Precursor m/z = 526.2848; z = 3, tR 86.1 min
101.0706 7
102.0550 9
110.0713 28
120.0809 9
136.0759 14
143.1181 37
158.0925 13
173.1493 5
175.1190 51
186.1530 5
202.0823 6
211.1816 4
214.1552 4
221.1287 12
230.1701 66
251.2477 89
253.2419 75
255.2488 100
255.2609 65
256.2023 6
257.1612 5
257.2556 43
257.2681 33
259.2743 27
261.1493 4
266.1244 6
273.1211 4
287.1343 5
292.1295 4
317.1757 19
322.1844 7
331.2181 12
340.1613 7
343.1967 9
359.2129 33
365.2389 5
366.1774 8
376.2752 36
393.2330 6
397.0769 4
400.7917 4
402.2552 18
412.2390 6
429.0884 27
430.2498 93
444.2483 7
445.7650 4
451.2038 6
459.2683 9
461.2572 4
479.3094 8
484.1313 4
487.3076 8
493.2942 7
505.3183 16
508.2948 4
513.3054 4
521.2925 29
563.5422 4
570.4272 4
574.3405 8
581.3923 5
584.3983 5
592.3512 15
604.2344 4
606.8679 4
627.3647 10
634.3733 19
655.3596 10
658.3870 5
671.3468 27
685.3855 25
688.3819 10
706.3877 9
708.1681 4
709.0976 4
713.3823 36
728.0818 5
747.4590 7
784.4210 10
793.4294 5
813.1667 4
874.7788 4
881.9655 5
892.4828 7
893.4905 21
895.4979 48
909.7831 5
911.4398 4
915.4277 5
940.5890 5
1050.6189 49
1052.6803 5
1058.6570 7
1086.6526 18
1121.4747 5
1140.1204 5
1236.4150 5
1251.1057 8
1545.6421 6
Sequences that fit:
* (+229.16)-EAPWASNSEK(+229.16) | 99%
Calculated mass: 1575.8299 Da | Bond coverage: 8 of 9 | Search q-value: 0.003 | From protein: Vigilin (A0A3Q2GMX5) | Protein positions: 1232-1241 | Protein's organism: Cyprinodon variegatus | Residues whose order the peaks leave open: P3-W4
Peak identities: b2 at 430.2498; cleaved tag at 230.1701; y1 at 376.2752; b4 at 713.3823; b1 at 359.2129; a4 at 685.3855; a2 at 402.2552; y2 at 505.3183; y3 at 592.3512; a1 at 331.2181; y4-H2O at 688.3819; b5 at 784.4210; immonium E at 102.0550; y4 at 706.3877; y3-H2O at 574.3405; y2-H2O at 487.3076; b2-H2O at 412.2390; y5 at 793.4294

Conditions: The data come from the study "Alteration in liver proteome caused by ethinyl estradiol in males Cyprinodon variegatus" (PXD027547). Sample organism: Cyprinodon variegatus. Recorded for this sample: run type: fraction series; material: liver; sex: male; TMT mix: 5 ethinyl estradiol 100 ng/L pools and 5 solvent control (DMSO) pools; time: 7 days exposure. Peptides were produced with trypsin as the protease. What were the spectra measured on? LTQ Orbitrap Elite.